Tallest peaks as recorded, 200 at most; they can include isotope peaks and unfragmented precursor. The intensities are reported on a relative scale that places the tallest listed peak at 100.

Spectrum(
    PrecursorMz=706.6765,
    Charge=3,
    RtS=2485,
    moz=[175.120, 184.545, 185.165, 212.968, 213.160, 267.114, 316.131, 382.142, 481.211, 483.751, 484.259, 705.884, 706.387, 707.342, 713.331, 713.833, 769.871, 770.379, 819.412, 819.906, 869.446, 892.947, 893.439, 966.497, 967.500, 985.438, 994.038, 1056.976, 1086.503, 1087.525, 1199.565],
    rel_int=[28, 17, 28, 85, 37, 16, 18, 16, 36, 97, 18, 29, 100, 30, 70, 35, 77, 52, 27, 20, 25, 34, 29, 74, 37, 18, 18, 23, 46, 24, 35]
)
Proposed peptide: VSM[Oxidation]FVLGTGDEPPPEKQDR
Confidence: strong
Close rivals: none
Chemical formula: C91H144N24O32S; Calculated monoisotopic mass: 2117.0099 Da; Mass error: -1.1 ppm; Explained intensity: 58%; Bonds covered: 7 of 18; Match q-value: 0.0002; Species: Bos taurus; Precursor neutral mass: 2117.008 Da; Order not fixed by the main ion series: V1-M3, G7-E11, P13-D18
Assigned peaks: 175.12 y1 +R, 869.45 y7, 966.50 y8 +P, 483.75 y8^2, 713.33 y13^2, 769.87 y14^2 +L, 819.41 y15^2 +V, 892.95 y16^2 +F, 481.21 b4, 316.13 b3-H2O, 185.17 int VL-CO, 213.16 int VL, 382.14 int SM[Oxidation]F, 713.83 y13^2 iso1, 770.38 y14^2 iso1, 967.50 y8 iso1

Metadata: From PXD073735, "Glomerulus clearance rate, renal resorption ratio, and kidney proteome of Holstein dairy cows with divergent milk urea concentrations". Organism of origin: Bos taurus. Sample conditions: strain: German Holstein; material: kidney cortex and medulla; medium: total mixed ration, 15% crude protein. Digest: trypsin. MS used: Q Exactive HF.